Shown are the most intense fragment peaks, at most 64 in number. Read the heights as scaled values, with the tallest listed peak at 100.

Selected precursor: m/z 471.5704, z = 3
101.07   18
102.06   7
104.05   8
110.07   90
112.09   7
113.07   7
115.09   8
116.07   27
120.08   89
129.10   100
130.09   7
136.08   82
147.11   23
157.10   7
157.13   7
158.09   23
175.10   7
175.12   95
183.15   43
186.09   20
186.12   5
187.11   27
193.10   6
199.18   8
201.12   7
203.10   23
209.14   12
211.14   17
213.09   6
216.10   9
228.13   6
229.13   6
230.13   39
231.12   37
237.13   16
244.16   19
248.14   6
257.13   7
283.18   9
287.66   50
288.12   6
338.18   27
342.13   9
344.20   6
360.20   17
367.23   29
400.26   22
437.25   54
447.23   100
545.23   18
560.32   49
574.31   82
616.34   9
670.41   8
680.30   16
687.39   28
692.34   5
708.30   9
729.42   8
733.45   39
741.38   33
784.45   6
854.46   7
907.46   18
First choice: QFTEGYIHVYR [99%]
Modified residues: none
Explained intensity: 45%
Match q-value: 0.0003
Residues whose order the peaks leave open: Q1-Y6
Peak labels:
101.07: a1
102.06: imm(E)
110.07: imm(H)
112.09: imm(R-NH3)
120.08: imm(F)
136.08: imm(Y)
158.09: y1-NH3
175.12: y1
209.14: internal HV-CO
237.13: internal HV
248.14: a2
287.66: y4^2
288.12: internal TEG
338.18: y2
344.20: y5^2
437.25: y3
545.23: b5-H2O
574.31: y4
687.39: y5
708.30: b6-H2O

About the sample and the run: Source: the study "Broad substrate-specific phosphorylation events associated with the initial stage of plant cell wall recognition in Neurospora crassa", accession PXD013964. This one is from Neurospora crassa. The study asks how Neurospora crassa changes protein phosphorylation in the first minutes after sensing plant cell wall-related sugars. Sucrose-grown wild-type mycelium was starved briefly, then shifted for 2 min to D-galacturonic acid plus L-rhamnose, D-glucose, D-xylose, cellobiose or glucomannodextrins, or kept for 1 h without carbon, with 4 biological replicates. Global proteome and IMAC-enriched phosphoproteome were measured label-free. The sample: strain: FGSC 2489; genotype: wild type; medium: Vogel's salts, pre-grown on 2% sucrose; treatment: D-galacturonic acid + L-rhamnose; dose: 1 mM each; time: 2 minute. Proteolysis was carried out with trypsin. The instrument in this experiment was Q Exactive.